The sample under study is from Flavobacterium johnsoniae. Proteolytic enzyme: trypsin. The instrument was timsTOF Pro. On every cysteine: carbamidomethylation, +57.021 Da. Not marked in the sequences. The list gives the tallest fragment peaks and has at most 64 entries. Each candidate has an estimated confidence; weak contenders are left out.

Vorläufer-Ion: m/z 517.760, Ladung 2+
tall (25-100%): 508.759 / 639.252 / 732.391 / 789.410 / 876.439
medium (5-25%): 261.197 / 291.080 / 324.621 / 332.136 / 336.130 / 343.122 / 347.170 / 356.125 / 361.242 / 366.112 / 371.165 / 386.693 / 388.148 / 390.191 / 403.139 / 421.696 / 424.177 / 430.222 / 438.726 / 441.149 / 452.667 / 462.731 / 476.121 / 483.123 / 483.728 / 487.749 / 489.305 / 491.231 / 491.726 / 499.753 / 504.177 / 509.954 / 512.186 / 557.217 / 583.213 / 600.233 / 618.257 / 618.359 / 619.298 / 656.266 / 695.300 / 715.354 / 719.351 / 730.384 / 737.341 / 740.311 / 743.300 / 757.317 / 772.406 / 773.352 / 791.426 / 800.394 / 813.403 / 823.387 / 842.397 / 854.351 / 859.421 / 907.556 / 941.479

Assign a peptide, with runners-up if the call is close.
GTSGNEQTIK, probability 99%

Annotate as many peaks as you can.
361.242	y3
489.305	y4
732.391	y6
789.410	y7
876.439	y8
438.726	y8++
715.354	y6-NH3
386.693	y7-NH3++
859.421	y8-NH3
656.266	b7-H2O
757.317	b8-H2O
508.759	p-H2O++
388.148	int. SGNE

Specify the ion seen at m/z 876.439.
The signal at m/z 876.439 corresponds to y8, namely the last 8 residues (SGNEQTIK), charge 1+.

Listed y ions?
y3, y4, y6, y7 and y8.

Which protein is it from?
DUF4249 domain-containing protein (SAMN05444388_103134, A0A1M5KLZ8), residues 54 to 63.